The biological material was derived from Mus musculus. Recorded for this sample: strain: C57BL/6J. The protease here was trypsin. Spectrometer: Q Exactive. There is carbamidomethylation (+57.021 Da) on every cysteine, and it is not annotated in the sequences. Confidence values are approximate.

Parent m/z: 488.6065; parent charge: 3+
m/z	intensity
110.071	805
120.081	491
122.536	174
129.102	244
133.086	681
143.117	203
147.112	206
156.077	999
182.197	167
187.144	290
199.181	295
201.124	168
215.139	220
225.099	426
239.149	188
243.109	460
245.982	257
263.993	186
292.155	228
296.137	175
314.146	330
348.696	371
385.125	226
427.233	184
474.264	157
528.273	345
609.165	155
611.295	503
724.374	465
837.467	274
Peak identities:
156.077 → y1 +H
243.109 → y2 +S
314.146 → y3 +A
427.233 → y4 +L
528.273 → y5 +T
611.295 → b5
724.374 → b6 +L
837.467 → b7 +L
225.099 → y2-H2O
296.137 → y3-H2O
199.181 → a2
187.144 → internal TL-CO
201.124 → internal LS
215.139 → internal TL
385.125 → internal SHC
110.071 → Imm-H
Sequence: LLSHCLLVTLASH (99%)
Modified residues: only the fixed ones
Formula: C65H110N18O18S
Theoretical neutral mass: 1462.7966 Da
Precursor mass error: +0.7 ppm
Intensity explained: 62%
Bond coverage: 8 of 12
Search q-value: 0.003
Neutral mass: 1462.798 Da
Residues the ladder does not order: L1-C5